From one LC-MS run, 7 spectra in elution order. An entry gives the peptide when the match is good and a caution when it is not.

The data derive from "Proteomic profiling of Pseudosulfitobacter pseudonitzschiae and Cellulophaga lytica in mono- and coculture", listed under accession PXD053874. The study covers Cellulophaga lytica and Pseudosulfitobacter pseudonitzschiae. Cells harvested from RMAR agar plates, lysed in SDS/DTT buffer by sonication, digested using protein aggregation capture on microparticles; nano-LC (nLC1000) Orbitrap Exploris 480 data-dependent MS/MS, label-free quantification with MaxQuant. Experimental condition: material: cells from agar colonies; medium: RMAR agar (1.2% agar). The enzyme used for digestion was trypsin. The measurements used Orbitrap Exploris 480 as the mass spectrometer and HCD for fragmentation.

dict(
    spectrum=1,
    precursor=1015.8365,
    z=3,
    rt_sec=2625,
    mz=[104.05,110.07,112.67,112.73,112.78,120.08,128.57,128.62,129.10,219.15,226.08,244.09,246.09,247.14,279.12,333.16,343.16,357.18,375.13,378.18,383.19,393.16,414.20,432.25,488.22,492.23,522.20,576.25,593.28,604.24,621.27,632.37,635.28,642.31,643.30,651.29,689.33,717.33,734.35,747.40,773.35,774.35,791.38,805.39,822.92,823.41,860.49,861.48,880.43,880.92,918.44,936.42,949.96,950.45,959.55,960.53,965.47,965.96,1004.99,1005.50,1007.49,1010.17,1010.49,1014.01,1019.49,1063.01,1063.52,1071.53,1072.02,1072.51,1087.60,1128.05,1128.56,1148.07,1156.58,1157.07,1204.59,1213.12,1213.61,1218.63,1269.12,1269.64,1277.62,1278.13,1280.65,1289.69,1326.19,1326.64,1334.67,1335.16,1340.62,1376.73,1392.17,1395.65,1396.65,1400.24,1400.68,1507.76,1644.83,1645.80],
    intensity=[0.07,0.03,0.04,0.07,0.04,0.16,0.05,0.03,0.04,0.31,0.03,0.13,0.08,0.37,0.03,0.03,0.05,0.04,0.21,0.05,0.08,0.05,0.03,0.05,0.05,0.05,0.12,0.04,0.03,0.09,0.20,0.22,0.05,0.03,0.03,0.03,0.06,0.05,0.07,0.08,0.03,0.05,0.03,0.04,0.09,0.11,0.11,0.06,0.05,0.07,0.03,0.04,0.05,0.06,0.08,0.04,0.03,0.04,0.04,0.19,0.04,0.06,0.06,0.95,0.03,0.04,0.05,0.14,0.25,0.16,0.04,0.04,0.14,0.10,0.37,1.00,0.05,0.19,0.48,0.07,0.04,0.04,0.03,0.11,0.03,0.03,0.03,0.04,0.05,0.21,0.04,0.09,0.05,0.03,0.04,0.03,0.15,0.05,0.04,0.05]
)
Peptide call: VFMNEIGLDPGIDHMSAMQVIDSIREK
Estimated confidence: confident, 99%
Peak labels: {"104.05": "imm M", "110.07": "imm H", "120.08": "imm F", "129.10": "y1-H2O", "219.15": "a2", "226.08": "internal NE-H2O", "244.09": "internal NE", "246.09": "internal MN", "247.14": "b2", "279.12": "internal FM", "357.18": "internal NEI", "375.13": "internal MNE", "378.18": "b3", "383.19": "internal GLDP", "393.16": "internal FMN", "414.20": "internal NEIG", "432.25": "y3", "488.22": "internal MNEI", "492.23": "b4", "522.20": "internal FMNE", "593.28": "a5", "604.24": "b5-NH3", "621.27": "b5", "632.37": "y5", "651.29": "internal PGIDHM", "717.33": "b6-NH3", "734.35": "b6", "747.40": "y6", "773.35": "b7-H2O", "774.35": "b7-NH3", "791.38": "b7", "822.92": "y14 2+", "823.41": "y14 2+ isotope", "860.49": "y7", "880.43": "y15 2+", "880.92": "y15 2+ isotope", "959.55": "y8", "965.47": "y17 2+", "1004.99": "y18-H2O 2+", "1005.50": "y18-NH3 2+", "1010.17": "p-NH3 3+", "1014.01": "y18 2+", "1019.49": "b9", "1063.01": "y19-NH3 2+", "1071.53": "y19 2+", "1072.02": "y19 2+ isotope", "1087.60": "y9", "1128.05": "y20 2+", "1148.07": "y21-NH3 2+", "1156.58": "y21 2+", "1204.59": "y22-NH3 2+", "1213.12": "y22 2+", "1218.63": "y10", "1269.12": "y23-NH3 2+", "1269.64": "b12-NH3", "1277.62": "y23 2+", "1289.69": "y11", "1334.67": "y24 2+", "1376.73": "y12", "1507.76": "y13", "1644.83": "y14"}

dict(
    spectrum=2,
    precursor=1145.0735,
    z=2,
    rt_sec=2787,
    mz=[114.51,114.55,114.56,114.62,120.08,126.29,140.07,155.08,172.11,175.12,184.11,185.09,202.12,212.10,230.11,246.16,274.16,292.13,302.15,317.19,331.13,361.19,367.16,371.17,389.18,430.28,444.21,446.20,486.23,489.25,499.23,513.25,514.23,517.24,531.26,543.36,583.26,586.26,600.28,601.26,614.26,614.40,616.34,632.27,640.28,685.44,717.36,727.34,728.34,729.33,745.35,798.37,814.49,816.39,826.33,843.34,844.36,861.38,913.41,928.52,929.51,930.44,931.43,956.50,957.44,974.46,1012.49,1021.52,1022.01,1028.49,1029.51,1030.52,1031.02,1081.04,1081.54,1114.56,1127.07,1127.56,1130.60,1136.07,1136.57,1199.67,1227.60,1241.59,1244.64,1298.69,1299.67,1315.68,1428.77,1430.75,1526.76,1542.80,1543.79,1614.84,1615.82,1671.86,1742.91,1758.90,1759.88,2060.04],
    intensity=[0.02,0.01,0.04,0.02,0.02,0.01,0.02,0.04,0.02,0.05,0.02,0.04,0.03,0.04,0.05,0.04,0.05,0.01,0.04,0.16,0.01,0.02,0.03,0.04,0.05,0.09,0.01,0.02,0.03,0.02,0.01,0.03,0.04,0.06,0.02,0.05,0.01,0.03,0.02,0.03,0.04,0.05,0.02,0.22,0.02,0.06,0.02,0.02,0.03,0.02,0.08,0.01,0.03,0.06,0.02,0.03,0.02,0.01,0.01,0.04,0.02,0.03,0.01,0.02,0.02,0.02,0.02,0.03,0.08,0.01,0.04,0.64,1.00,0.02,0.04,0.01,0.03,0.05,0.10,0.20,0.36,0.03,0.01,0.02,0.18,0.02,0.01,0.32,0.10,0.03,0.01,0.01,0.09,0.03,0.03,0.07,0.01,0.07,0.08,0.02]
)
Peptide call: QTPGFSGADIANVCNEAALIAAR
Estimated confidence: fairly confident, 90%
Peak labels: {"120.08": "imm F", "155.08": "internal PG", "175.12": "y1", "202.12": "a2", "212.10": "b2-H2O", "230.11": "b2", "246.16": "y2", "292.13": "internal GFS", "302.15": "internal PGF", "317.19": "y3", "331.13": "internal SGAD", "367.16": "b4-NH3", "389.18": "internal PGFS", "430.28": "y4", "446.20": "internal PGFSG", "513.25": "b5-H2O", "514.23": "b5-NH3", "517.24": "internal PGFSGA", "531.26": "b5", "543.36": "y5", "600.28": "b6-H2O", "601.26": "b6-NH3", "614.40": "y6", "685.44": "y7", "728.34": "b8-H2O", "814.49": "y8", "861.38": "b9", "928.52": "y9", "957.44": "b10-NH3", "974.46": "b10", "1021.52": "y21-H2O 2+", "1022.01": "y21-NH3 2+", "1030.52": "y21 2+", "1031.02": "y21 2+ isotope", "1081.04": "y22 2+", "1081.54": "y22 2+ isotope", "1130.60": "y11", "1136.07": "p-H2O 2+", "1136.57": "p-NH3 2+", "1241.59": "b13-NH3", "1244.64": "y12", "1315.68": "y13", "1428.77": "y14", "1526.76": "y15-NH3", "1543.79": "y15", "1614.84": "y16", "1671.86": "y17", "2060.04": "y21"}

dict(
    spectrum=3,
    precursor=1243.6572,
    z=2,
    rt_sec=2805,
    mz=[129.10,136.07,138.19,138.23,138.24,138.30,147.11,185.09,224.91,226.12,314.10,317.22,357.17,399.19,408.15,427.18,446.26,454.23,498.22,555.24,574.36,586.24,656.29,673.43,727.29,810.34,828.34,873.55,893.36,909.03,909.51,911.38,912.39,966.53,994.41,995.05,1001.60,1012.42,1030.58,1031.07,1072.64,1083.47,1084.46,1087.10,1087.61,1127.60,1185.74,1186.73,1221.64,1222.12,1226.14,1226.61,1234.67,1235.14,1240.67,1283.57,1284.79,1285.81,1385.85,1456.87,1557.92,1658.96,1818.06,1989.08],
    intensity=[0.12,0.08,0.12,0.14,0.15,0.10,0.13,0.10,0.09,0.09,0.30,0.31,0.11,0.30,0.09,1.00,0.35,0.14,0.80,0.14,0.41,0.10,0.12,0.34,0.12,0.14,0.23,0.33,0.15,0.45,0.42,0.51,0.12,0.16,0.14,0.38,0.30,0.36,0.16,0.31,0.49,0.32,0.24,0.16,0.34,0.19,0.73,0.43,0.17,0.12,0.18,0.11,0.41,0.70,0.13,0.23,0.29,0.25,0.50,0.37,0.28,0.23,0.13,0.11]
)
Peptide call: TN[Ammonia-loss]DLAGDGTTTATVLAQSIVKEGLK
Estimated confidence: leaning, 70%
Alternative assignments: something else [doubtful, 30%]
Peak labels: {"129.10": "y1-H2O", "147.11": "y1", "314.10": "b3", "317.22": "y3", "399.19": "a4", "427.18": "b4", "446.26": "y4", "498.22": "b5", "555.24": "b6", "574.36": "y5", "673.43": "y6", "727.29": "b8", "810.34": "b9-H2O", "828.34": "b9", "873.55": "y8", "909.03": "y18 2+", "911.38": "b10-H2O", "966.53": "y19 2+", "995.05": "y20 2+", "1001.60": "y9", "1012.42": "b11-H2O", "1030.58": "y21 2+", "1072.64": "y10", "1083.47": "b12-H2O", "1084.46": "b12-NH3", "1087.10": "y22 2+", "1087.61": "y22 2+ isotope", "1185.74": "y11", "1234.67": "p-H2O 2+", "1235.14": "p-NH3 2+", "1283.57": "b14-H2O", "1284.79": "y12", "1385.85": "y13", "1456.87": "y14", "1557.92": "y15", "1658.96": "y16", "1989.08": "y20"}

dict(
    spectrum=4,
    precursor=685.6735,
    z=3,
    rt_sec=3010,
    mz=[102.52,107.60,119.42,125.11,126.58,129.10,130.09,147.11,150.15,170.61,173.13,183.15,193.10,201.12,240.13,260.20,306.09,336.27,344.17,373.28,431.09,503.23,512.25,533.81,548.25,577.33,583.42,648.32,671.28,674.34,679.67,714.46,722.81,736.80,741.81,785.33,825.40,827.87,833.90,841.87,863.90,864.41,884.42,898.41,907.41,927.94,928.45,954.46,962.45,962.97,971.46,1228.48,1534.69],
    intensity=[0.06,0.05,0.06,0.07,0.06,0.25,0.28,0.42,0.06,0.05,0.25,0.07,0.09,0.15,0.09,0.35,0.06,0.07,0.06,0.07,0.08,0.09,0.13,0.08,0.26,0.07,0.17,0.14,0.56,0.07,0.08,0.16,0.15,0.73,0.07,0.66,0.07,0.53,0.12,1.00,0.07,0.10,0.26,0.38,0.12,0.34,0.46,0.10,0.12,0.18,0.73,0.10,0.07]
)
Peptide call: LSGMNLVINDMDMPLIIK with a calcium ion in place of two protons (+37.947 Da); the site is not settled
Estimated confidence: fairly confident, 90%
Peak labels: {"129.10": "y1-H2O", "130.09": "y1-NH3", "147.11": "y1", "173.13": "a2", "201.12": "b2", "240.13": "b3-H2O", "260.20": "y2", "373.28": "y3", "503.23": "b5", "548.25": "y9-H2O 2+", "583.42": "y5", "679.67": "p-H2O 3+", "714.46": "y6", "825.40": "y14-NH3 2+", "833.90": "y14 2+", "927.94": "y16 2+", "928.45": "y16 2+ isotope", "962.45": "y17-H2O 2+", "962.97": "y17-NH3 2+", "971.46": "y17 2+"}

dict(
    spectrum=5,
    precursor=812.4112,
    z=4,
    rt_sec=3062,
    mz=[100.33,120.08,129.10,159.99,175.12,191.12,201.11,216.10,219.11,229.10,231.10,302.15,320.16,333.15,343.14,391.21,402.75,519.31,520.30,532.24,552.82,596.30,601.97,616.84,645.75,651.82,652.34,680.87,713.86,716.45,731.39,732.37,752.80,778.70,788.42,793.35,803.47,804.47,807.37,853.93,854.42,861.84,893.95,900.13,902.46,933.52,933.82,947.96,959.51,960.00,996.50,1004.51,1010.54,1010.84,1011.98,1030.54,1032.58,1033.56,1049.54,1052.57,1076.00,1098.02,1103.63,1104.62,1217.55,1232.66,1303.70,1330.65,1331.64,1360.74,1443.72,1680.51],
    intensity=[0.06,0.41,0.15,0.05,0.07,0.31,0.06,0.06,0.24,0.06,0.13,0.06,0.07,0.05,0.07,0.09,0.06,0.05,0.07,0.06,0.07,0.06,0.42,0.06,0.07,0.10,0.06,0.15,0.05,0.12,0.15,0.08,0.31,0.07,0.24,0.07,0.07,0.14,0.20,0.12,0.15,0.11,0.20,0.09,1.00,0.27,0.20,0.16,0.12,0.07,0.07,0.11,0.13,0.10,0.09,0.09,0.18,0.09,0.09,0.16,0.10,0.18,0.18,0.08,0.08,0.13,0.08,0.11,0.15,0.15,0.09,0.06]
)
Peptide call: FATETFNYDKLLPMNTGAEAVETALKLCR
Estimated confidence: fairly confident, 90%
Peak labels: {"120.08": "imm F", "175.12": "y1", "191.12": "a2", "216.10": "internal NT", "219.11": "b2", "231.10": "internal TE", "302.15": "b3-H2O", "320.16": "b3", "343.14": "internal PMN", "391.21": "y3", "402.75": "y7 2+", "519.31": "y4", "532.24": "b5-H2O", "601.97": "y17 3+", "616.84": "y11 2+", "652.34": "y12 2+", "680.87": "y13 2+", "731.39": "y14 2+", "788.42": "y15 2+", "793.35": "b7-H2O", "804.47": "y7", "853.93": "y16 2+", "893.95": "y17-NH3 2+", "902.46": "y17 2+", "933.52": "y8", "1032.58": "y9", "1103.63": "y10", "1217.55": "b10", "1232.66": "y11", "1303.70": "y12", "1330.65": "b11", "1360.74": "y13", "1443.72": "b12"}

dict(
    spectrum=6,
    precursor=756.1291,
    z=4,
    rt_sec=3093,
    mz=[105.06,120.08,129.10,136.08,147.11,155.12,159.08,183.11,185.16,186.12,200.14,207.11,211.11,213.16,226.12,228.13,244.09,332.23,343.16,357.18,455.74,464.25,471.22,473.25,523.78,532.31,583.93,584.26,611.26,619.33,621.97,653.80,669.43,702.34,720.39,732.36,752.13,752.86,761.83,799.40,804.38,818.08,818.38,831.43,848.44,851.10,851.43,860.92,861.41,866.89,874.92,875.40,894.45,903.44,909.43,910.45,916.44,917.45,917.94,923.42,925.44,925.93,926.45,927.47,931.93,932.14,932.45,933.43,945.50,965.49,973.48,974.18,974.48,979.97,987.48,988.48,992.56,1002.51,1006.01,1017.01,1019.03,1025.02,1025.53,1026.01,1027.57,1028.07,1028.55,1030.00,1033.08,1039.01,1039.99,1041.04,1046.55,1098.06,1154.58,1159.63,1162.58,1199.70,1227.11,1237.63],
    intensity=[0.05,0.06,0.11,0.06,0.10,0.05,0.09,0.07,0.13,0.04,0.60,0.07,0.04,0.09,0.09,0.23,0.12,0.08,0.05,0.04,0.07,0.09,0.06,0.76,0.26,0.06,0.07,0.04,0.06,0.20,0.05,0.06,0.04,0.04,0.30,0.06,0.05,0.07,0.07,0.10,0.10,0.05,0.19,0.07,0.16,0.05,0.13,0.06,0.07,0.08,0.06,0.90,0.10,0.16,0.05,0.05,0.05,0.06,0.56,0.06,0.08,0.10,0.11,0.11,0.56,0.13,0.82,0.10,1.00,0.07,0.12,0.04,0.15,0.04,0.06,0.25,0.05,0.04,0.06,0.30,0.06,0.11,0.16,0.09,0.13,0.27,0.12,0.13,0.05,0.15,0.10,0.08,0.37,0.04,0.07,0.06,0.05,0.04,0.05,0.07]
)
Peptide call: NLNEVEEIAGNIIGMNLITPQTSAEGKK and a calcium ion in place of two protons (+37.947 Da), position not fixed by the fragments
Estimated confidence: tentative, 40%
Alternative assignments: something else [tentative, 60%]
Peak labels: {"129.10": "y1-H2O", "147.11": "y1", "200.14": "a2", "211.11": "b2-NH3", "228.13": "b2", "332.23": "y3", "343.16": "internal NEV", "357.18": "internal LNE", "464.25": "y9-H2O 2+", "471.22": "b4", "473.25": "y9 2+", "523.78": "y10 2+", "532.31": "y5", "619.33": "y6", "720.39": "y7", "818.08": "y23 3+", "831.43": "y8-NH3", "848.44": "y8", "851.10": "y24 3+", "851.43": "y24 3+ isotope", "927.47": "y9-H2O", "932.14": "y26 3+", "945.50": "y9", "1028.55": "y10-H2O", "1046.55": "y10", "1159.63": "y11"}

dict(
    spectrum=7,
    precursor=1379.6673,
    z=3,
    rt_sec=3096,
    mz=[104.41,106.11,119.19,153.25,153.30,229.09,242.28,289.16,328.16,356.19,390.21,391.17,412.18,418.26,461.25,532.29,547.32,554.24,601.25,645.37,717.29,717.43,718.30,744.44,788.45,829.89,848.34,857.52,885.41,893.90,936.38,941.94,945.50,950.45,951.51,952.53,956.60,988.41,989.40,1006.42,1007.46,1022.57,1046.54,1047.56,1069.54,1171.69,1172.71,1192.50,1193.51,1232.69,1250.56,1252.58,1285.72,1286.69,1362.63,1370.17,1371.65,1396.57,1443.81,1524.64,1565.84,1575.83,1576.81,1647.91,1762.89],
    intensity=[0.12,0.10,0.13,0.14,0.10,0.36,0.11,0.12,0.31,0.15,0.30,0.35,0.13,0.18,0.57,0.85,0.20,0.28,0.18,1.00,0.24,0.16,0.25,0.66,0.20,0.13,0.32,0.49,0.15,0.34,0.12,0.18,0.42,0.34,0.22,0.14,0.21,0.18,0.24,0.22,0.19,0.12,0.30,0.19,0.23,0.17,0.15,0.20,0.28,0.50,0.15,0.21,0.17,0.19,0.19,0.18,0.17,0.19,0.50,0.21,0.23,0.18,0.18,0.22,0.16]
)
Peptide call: NNVTGSNDERENTLNQLLTEMDGFGTNTNVIVLAATNR at M+1
Estimated confidence: leaning, 75%
Alternative assignments: something else [doubtful, 25%]
Peak labels: {"229.09": "b2", "289.16": "y2", "328.16": "b3", "356.19": "internal LNQ", "390.21": "y3", "412.18": "b4-NH3", "461.25": "y4", "532.29": "y5", "645.37": "y6", "744.44": "y7", "829.89": "b15 2+", "857.52": "y8", "893.90": "b16 2+", "941.94": "b17-NH3 2+", "950.45": "b17 2+", "956.60": "y9", "1171.69": "y11", "1285.72": "y12", "1443.81": "y14", "1647.91": "y16", "1762.89": "y17"}